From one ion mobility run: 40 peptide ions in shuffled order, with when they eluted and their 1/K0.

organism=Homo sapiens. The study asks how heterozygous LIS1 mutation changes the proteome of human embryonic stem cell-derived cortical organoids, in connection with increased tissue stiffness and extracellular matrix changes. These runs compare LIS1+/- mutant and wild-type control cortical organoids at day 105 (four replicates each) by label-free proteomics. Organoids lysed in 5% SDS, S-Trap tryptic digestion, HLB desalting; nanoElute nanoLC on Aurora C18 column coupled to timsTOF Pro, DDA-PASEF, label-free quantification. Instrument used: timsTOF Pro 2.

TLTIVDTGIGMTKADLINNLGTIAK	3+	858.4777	81.0	0.962
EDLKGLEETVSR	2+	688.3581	37.5	0.962
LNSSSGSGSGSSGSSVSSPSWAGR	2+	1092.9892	26.6	1.135
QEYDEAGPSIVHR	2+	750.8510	21.8	0.955
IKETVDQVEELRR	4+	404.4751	25.8	0.706
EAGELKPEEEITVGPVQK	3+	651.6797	41.4	0.877
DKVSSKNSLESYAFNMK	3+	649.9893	40.7	0.835
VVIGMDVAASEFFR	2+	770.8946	75.5	0.991
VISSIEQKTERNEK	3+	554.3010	9.6	0.807
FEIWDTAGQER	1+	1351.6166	49.6	1.540
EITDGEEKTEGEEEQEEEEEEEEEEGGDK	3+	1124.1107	33.0	0.998
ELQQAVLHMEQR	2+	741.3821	33.6	1.037
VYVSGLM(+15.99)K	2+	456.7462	20.7	0.777
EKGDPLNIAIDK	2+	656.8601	37.3	0.896
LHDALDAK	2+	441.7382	8.0	0.774
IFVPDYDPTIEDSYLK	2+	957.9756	69.4	1.099
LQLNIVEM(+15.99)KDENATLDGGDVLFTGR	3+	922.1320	66.7	0.974
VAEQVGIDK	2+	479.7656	15.4	0.775
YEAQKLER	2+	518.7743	7.5	0.845
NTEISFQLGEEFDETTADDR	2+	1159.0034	65.6	1.169
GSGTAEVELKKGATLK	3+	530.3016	17.1	0.805
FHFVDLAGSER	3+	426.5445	44.5	0.733
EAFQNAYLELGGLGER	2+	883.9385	64.7	1.056
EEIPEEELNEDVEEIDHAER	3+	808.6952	58.6	0.953
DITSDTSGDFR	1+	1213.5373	30.9	1.500
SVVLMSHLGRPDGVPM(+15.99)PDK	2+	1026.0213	42.3	1.174
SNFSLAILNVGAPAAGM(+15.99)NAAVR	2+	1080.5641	70.0	1.160
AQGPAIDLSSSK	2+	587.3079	26.1	0.863
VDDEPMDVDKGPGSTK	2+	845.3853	21.5	0.998
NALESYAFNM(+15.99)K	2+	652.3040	38.2	0.924
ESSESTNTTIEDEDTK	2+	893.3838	15.0	1.015
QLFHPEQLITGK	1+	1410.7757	48.3	1.540
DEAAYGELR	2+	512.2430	23.7	0.817
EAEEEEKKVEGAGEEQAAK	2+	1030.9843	13.8	1.101
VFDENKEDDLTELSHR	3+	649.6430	35.5	0.870
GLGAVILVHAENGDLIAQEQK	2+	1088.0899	60.1	1.241
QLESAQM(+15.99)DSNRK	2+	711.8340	3.7	0.960
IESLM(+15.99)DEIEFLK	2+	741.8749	67.3	0.997
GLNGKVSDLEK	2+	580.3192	16.4	0.898
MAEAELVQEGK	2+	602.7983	25.9	0.880